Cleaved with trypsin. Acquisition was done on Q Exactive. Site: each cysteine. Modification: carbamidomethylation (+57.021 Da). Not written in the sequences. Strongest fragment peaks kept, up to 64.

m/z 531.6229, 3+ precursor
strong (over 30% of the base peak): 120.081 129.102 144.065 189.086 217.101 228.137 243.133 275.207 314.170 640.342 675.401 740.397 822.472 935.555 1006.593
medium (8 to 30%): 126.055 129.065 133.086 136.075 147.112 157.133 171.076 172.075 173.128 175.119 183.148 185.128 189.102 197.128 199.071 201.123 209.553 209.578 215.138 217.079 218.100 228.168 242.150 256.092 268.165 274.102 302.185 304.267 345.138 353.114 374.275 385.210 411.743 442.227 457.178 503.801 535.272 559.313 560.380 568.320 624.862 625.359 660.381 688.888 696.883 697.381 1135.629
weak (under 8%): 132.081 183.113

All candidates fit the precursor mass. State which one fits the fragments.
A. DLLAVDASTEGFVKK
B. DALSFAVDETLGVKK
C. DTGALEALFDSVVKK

C (DTGALEALFDSVVKK). A count of matched b and y ions gives 3 for A, 3 for B and 18 for C.

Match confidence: almost certain, 99%
Ion assignments:
147.112 y1+ +K
275.207 y2+ +K
374.275 y3+ +V
560.380 y5+ +SV
675.401 y6+ +D
822.472 y7+ +F
411.743 y7++
935.555 y8+ +L
1006.593 y9+ +A
503.801 y9++
1135.629 y10+ +E
568.320 y10++
624.862 y11++ +L
660.381 y12++ +A
688.888 y13++ +G
217.079 b2+ +DT
274.102 b3+ +G
345.138 b4+ +A
129.102 y1-H2O+
559.313 y10-H2O++
199.071 b2-H2O+
256.092 b3-H2O+
189.086 a2+
129.065 GA internal
157.133 AL-CO internal
185.128 AL internal
215.138 LE-CO internal
228.168 VK internal
242.150 GAL internal
243.133 LE internal
314.170 ALE internal
385.210 ALEA internal
120.081 Imm-F
625.359 y11++ isotope